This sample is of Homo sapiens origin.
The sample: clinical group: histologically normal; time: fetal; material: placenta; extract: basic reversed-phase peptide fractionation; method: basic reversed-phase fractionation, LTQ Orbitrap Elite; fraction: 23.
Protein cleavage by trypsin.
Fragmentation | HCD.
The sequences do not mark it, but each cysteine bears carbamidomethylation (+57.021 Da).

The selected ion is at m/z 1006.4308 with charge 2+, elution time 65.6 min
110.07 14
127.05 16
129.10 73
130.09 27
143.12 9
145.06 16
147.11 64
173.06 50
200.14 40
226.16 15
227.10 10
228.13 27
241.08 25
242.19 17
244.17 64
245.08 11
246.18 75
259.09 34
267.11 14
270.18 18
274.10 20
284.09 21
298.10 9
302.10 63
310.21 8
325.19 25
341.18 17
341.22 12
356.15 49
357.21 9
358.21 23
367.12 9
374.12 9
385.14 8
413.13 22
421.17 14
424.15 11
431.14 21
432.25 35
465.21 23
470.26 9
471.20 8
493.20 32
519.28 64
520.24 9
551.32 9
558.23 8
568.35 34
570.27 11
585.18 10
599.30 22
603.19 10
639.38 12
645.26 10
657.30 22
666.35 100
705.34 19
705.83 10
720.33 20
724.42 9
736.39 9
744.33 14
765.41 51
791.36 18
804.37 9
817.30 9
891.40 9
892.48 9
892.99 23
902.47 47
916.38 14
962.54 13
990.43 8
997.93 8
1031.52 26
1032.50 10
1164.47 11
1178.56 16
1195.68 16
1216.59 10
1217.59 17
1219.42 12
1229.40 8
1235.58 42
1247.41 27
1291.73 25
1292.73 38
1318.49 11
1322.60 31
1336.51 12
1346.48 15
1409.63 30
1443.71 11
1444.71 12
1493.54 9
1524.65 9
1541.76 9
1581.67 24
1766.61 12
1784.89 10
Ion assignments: y1+ +K = 147.11, y2+ +V = 246.18, y4+ +GE = 432.25, y5+ +S = 519.28, y6+ +F = 666.35, y7+ +V = 765.41, y8+ +H = 902.47, y9+ +E = 1031.52, y13++ = 705.34, y15++ +GD = 791.36, b2+ +GN(+0.98) = 173.06, b3+ +E = 302.10, b4+ +E = 431.14, b6+ +GD = 603.19, y1-H2O+ = 129.10, y1-NH3+ = 130.09, y3-H2O+ = 357.21, y11-H2O+ = 1217.59, b3-H2O+ = 284.09, b4-H2O+ = 413.13, b6-H2O+ = 585.18, a2+ = 145.06, a3+ = 274.10, parent-NH3++ = 997.93, internal-N(+0.98)EE = 374.12, internal-SGFE = 421.17, internal-GFEH = 471.20, imm H = 110.07
Rank 1: GN(+0.98)EEGDSSGFEHVFSGEVK - 99%
Modifications: deamidation on N2; Elemental formula: C85H122N22O35; Calculated mass: 2010.8443 Da; Precursor error: +1.4 ppm; Intensity explained: 42%; Bond coverage: 12 of 18; Taxon: Homo sapiens; Order not shown by the fragments: G1-N2, G5-D6, S7-F10, G16-E17